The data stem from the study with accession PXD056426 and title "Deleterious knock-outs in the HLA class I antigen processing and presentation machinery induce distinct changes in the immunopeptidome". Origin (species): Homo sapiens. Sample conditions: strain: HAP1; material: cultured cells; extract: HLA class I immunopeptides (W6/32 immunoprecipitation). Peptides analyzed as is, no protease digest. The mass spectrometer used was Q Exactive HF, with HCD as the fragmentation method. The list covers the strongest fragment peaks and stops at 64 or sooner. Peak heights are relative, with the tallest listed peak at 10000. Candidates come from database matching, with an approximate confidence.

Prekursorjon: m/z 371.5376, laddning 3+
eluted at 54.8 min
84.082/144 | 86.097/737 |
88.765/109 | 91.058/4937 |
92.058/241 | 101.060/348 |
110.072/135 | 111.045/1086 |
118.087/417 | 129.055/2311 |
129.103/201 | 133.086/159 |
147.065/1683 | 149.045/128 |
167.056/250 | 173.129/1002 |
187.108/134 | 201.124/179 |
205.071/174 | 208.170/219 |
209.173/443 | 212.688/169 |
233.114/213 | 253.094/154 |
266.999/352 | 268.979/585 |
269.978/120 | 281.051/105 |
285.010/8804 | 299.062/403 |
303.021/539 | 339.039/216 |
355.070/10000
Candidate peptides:
- SLDHSKLVDV (very likely)
Modifications: none | Formula: C48H81N13O17 | Monoisotopic mass: 1111.5873 Da | Error: +3.3 ppm | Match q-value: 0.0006 | Protein match: Amyloid beta precursor protein binding family B member 1 (APBB1, O00213) | Taxon: Homo sapiens | Neutral mass: 1111.591 Da
Fragment assignments:
- 84.082: imm K-NH3
- 86.097: imm L/I
- 110.072: imm H
- 118.087: y1
- 173.129: a2
- 201.124: b2
- 233.114: y2